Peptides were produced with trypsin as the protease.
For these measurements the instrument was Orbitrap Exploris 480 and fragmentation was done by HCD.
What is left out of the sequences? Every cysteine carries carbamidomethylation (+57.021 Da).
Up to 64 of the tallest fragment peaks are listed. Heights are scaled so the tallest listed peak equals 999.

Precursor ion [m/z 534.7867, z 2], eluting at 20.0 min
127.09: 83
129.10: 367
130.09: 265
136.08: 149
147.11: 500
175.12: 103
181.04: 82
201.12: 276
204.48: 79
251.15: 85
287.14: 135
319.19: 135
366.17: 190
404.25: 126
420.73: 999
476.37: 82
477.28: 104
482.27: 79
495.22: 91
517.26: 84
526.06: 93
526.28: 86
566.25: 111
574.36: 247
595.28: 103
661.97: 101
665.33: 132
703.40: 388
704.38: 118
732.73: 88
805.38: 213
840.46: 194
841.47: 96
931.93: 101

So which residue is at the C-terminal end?
Lysine (K).

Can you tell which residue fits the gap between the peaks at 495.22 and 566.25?
The gap equals 71.03 and corresponds to alanine (A), which has a residue mass of 71.04.

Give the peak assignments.
y1-H2O 129.10
y1-NH3 130.09
y1 147.11
a2 201.12
internal-IH 251.15
b3 366.17
y4 404.25
y8²⁺ 420.73
y9²⁺ 477.28
b4 495.22
prec-NH3²⁺ 526.28
b5 566.25
y6 574.36
b6 665.33
y7 703.40
b8-H2O 805.38
y8 840.46

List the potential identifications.
DIHEAVSAVK
Estimated probability: 99%
Close rivals: -